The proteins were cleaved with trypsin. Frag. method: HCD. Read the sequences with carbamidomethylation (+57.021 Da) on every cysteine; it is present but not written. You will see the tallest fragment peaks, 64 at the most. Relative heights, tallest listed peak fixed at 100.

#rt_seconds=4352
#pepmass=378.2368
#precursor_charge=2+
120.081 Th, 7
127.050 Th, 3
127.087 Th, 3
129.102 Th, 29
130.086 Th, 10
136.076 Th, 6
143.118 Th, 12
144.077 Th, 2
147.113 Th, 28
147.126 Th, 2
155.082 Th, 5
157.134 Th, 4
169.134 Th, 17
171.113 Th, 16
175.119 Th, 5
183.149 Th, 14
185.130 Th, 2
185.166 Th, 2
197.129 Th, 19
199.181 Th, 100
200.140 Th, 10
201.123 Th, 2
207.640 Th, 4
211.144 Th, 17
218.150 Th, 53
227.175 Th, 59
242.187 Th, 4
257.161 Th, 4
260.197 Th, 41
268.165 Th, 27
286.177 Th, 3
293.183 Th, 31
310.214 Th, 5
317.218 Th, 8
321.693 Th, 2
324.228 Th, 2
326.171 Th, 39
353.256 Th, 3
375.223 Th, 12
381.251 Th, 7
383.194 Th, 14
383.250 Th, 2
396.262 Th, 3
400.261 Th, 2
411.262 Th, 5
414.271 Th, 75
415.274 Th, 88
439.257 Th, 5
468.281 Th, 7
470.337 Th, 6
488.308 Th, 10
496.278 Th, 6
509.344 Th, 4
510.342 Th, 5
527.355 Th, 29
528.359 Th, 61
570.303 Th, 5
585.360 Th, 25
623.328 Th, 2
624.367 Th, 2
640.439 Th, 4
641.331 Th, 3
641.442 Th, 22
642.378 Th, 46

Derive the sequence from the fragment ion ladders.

The precursor is at m/z 378.2368, its charge is 2+, and its neutral mass is 754.459 Da.

y series from the C-terminal end, starting value H2O + H+ (19.018):
y1 147.113: +128.095 = K
y2 260.197: +113.084 = L/I
y3 375.223: +115.026 = D
y4 488.308: +113.085 = L/I
y5 585.360: +97.052 = P
y6 642.378: +57.018 = G
From the last y ion to the intact peptide (MH+): 113.09 = L/I

b series | from N-terminus | start H+ (1.007):
b2 171.113: +170.106 = perhaps A + V, or G + L/I (order unknown)
b3 268.165: +97.052 = P
b4 381.251: +113.086 = L/I
b5 496.278: +115.027 = D
The gap from the last b ion to the whole peptide (MH+, less water) is 241.18, which corresponds to perhaps K + L/I (order unknown)

For the matched peptide, LGPLDIK, the calculated mass is 754.459 Da. The masses do not tell L from I, so that choice is not read from the ladders.

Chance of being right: 0.99
Fragment matches:
- y1-H2O, 129.10
- y1-NH3, 130.09
- a2, 143.12
- y1, 147.11
- b2, 171.11
- y2-H2O, 242.19
- y2, 260.20
- b3, 268.17
- y5++, 293.18
- y6++, 321.69
- internal-PLD, 326.17
- a4, 353.26
- y3, 375.22
- b4, 381.25
- internal-GPLD, 383.19
- internal-PLDI, 439.26
- a5, 468.28
- y4, 488.31
- b5, 496.28
- y5, 585.36
- y6-H2O, 624.37
- y6, 642.38